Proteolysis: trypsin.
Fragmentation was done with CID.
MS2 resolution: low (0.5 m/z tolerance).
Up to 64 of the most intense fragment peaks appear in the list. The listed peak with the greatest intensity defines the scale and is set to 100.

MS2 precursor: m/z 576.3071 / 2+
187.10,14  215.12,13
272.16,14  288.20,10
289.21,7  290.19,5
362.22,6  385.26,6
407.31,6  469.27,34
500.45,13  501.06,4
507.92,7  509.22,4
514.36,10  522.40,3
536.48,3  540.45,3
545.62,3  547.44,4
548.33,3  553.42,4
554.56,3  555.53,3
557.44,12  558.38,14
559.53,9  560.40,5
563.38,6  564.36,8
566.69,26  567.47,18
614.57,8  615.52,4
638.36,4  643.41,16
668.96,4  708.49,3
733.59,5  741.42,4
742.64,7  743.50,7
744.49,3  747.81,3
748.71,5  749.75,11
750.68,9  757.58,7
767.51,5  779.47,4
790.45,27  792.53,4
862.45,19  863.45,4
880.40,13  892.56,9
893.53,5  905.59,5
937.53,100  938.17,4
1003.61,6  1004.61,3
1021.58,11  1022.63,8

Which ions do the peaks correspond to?
937.53 -> y7, 469.27 -> y7++, 790.45 -> y6, 862.45 -> b7-H2O, 643.41 -> y5, 187.10 -> a2, 272.16 -> y2, 880.40 -> b7, 215.12 -> b2, 514.36 -> y4, 362.22 -> b3, 385.26 -> y3, 767.51 -> b6, 509.22 -> b4, 863.45 -> b7-H2O M+1, 638.36 -> b5

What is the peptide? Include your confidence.
TIFFEEIPR, probability 99%

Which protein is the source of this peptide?
Acyl-CoA synthetase (AMP-forming)/AMP-acid ligase II (SAMN02745229_00410, A0A1M5SVB4, Butyrivibrio fibrisolvens), residues 509 to 517.

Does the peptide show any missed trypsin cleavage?
It has none.

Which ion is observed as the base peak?
That's y7 at m/z 937.53, in other words the last 7 residues (FFEEIPR), charge 1+.

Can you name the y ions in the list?
y2, y3, y4, y5, y6 and y7.